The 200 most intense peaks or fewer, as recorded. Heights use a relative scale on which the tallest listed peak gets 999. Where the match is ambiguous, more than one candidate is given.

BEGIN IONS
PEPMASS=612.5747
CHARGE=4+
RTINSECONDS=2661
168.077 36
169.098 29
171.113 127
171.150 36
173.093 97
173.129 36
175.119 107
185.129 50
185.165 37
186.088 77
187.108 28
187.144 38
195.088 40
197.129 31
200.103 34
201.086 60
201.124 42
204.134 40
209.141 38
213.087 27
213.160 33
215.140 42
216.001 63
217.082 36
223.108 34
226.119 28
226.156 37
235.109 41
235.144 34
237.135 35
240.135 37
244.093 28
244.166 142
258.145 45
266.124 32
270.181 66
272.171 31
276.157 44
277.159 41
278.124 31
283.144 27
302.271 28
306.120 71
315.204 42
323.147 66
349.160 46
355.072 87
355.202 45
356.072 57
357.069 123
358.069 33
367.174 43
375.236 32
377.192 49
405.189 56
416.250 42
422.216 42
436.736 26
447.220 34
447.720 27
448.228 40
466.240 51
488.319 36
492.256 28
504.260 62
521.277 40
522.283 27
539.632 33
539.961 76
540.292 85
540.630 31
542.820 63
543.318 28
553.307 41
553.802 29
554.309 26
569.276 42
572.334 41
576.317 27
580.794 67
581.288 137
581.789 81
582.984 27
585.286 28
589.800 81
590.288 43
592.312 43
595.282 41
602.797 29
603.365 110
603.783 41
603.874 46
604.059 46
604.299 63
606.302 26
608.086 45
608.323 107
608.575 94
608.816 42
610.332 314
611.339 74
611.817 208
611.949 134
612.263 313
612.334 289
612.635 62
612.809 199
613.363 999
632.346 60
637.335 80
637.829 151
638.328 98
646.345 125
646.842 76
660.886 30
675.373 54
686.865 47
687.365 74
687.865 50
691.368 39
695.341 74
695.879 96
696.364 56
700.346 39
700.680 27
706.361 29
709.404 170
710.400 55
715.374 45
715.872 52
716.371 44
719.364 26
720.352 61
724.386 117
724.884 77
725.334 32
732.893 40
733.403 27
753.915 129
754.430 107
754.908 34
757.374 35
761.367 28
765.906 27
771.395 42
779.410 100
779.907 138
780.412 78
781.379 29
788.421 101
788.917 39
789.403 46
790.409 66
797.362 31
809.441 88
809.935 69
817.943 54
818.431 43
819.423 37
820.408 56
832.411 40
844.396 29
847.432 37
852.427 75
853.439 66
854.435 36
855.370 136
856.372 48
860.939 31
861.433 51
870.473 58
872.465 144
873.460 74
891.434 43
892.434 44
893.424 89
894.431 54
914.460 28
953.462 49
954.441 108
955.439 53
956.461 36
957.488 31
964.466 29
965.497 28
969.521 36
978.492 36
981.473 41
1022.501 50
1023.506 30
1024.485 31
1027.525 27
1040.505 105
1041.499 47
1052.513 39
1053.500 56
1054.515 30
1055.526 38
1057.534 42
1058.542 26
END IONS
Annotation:
244.166	y2
315.204	y3
416.250	y4
553.307	y5
610.332	y6
709.404	y7
355.202	y7(2+)
237.135	y7(3+)
872.465	y8
436.736	y8(2+)
1057.534	y10
914.460	y17(2+)
186.088	b2
323.147	b3
422.216	b4
521.277	b5
589.800	b11(2+)
646.345	b12(2+)
695.879	b13(2+)
724.386	b14(2+)
788.421	b15(2+)
226.156	y2-H2O
592.312	y6-H2O
492.256	y9-NH3(2+)
1040.505	y10-NH3
819.423	y15-H2O(2+)
168.077	b2-H2O
306.120	b3-NH3
405.189	b4-NH3
504.260	b5-NH3
580.794	b11-H2O(2+)
581.288	b11-NH3(2+)
637.335	b12-H2O(2+)
637.829	b12-NH3(2+)
686.865	b13-H2O(2+)
687.365	b13-NH3(2+)
715.374	b14-H2O(2+)
715.872	b14-NH3(2+)
779.410	b15-H2O(2+)
779.907	b15-NH3(2+)
860.939	b16-H2O(2+)
861.433	b16-NH3(2+)
608.323	prec-NH3(4+)
169.098	internal AP
171.113	internal VA
173.093	internal AT
185.165	internal LV-CO
195.088	internal GH
213.160	internal LV
270.181	internal VVA
367.174	internal GHTA
522.283	b5+i
554.309	y5+i
581.789	b11-NH3(2+)+i
608.575	prec-NH3(4+)+i
611.339	y6+i
638.328	b12-NH3(2+)+i
646.842	b12(2+)+i
687.865	b13-NH3(2+)+i
716.371	b14-NH3(2+)+i
724.884	b14(2+)+i
780.412	b15-NH3(2+)+i
788.917	b15(2+)+i
1058.542	y10+i
Possible identities:
- QGHVVVATRDDLVGQYVGHTAPK, very high, 99%
PTMs: none
Elemental formula: C107H171N33O33
Monoisotopic mass: 2446.2717 Da
Share of listed intensity explained: 36%
Source protein: CbbX protein (cbbX, D8LPQ0)
Protein positions: 209-231
Organism: Ectocarpus siliculosus

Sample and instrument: Organism of origin: Ectocarpus siliculosus. Experimental condition: strain: Ec32; material: histones from isolated nuclei; extract: acid-extracted histones, SDS-PAGE gel band, protease digest. The proteins had been digested by trypsin. Which instrument and fragmentation? Q Exactive HF-X and HCD.